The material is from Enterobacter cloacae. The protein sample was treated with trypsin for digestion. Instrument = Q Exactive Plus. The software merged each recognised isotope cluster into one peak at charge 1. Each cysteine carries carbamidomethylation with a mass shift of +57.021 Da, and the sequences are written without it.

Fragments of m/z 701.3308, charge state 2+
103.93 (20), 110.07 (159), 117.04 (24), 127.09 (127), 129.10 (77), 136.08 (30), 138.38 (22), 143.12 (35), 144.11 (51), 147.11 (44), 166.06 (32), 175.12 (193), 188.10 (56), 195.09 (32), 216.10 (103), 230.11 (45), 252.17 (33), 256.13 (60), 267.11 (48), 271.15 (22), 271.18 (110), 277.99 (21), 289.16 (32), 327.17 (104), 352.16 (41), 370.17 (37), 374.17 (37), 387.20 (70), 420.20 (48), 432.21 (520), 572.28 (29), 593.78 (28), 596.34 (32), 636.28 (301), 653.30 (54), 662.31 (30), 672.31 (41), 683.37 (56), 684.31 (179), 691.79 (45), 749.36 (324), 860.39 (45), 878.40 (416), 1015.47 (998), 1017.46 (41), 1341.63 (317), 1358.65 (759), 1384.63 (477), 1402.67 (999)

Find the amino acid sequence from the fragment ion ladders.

The precursor at m/z 701.3308, charge 2+, has a neutral mass of 1400.647 Da.

y series, C-terminal end first, starting from the mass of water plus a proton (19.018):
y1 175.12: +156.10 = R
y2 289.16: +114.04 = N
y3 420.20: +131.04 = M
y5 636.28: +216.08 = perhaps D + T, or E + S (order unknown)
y6 749.36: +113.08 = L/I
y7 878.40: +129.04 = E
y8 1015.47: +137.07 = H
MH+ minus the last y ion: 386.18 = an unassigned stretch

b series, N-terminal end first, starting from the mass of a proton (1.007):
b2 216.10: +215.09 = perhaps N + T, or Q + S (order unknown)
b3 387.20: +171.10 = K(+43.01)
b5 653.30: +266.10 = perhaps E + H (order unknown)

The steps fix [gap 215.09]K[Carbamyl]HEL[gap 216.08]MNR, where a mass stands for residues that they leave open. Read L as L or I.

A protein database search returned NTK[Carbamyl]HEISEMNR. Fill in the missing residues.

NT weighs 215.091, for the gap of 215.09.
SE weighs 216.075, for the gap of 216.08.
Whole peptide: calculated 1400.647 Da, measured 1400.647.

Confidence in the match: strong, 90%
Fragment annotation:
110.07 → imm(H)
175.12 → y(1)
188.10 → a(2)
216.10 → b(2)
271.15 → y(2)-H2O
289.16 → y(2)
370.17 → b(3)-NH3
387.20 → b(3)
420.20 → y(3)
593.78 → y(9) 2+
636.28 → y(5)
653.30 → b(5)
749.36 → y(6)
860.39 → y(7)-H2O
878.40 → y(7)
1015.47 → y(8)